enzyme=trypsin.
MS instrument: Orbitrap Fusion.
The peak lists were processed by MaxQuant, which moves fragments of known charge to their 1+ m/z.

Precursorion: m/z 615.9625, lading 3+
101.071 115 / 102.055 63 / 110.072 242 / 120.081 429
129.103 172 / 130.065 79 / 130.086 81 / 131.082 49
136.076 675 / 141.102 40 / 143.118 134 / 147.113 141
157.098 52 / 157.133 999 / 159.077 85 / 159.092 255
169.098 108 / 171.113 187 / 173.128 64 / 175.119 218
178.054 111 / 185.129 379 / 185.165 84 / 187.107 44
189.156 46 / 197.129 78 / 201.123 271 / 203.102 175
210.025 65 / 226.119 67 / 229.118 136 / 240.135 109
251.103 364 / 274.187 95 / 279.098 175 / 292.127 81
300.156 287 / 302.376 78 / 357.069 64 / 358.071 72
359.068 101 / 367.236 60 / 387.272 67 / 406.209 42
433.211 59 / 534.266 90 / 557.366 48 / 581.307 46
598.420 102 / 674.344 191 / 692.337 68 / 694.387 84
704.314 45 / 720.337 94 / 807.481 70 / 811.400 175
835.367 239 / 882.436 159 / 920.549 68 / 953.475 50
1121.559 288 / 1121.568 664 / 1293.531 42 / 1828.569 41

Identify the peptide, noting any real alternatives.
ALDYFDPAAAHGDDLVR
Reliability: 99%
Next best: none

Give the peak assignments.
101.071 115 ? / 102.055 63 ? / 110.072 242 imm H / 120.081 429 imm F
129.103 172 ? / 130.065 79 ? / 130.086 81 ? / 131.082 49 ?
136.076 675 imm Y / 141.102 40 internal PA-CO / 143.118 134 ? / 147.113 141 ?
157.098 52 ? / 157.133 999 a2 / 159.077 85 ? / 159.092 255 ?
169.098 108 internal PA / 171.113 187 ? / 173.128 64 ? / 175.119 218 y1
178.054 111 ? / 185.129 379 b2 / 185.165 84 ? / 187.107 44 ?
189.156 46 ? / 197.129 78 ? / 201.123 271 internal LD-CO / 203.102 175 ?
210.025 65 ? / 226.119 67 ? / 229.118 136 internal LD / 240.135 109 internal PAA
251.103 364 internal DY-CO / 274.187 95 y2 / 279.098 175 internal DY / 292.127 81 ?
300.156 287 b3 / 302.376 78 ? / 357.069 64 ? / 358.071 72 ?
359.068 101 ? / 367.236 60 ? / 387.272 67 y3 / 406.209 42 y7++
433.211 59 y8-NH3++ / 534.266 90 ? / 557.366 48 ? / 581.307 46 ?
598.420 102 ? / 674.344 191 y6 / 692.337 68 y13++ / 694.387 84 ?
704.314 45 ? / 720.337 94 ? / 807.481 70 ? / 811.400 175 y7
835.367 239 ? / 882.436 159 y8 / 920.549 68 ? / 953.475 50 y9
1121.559 288 ? / 1121.568 664 y11 / 1293.531 42 ? / 1828.569 41 ?

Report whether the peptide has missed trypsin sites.
No missed sites.

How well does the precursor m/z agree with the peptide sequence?
The calculated m/z equals 615.9637; accordingly, the error equals -2.0 ppm.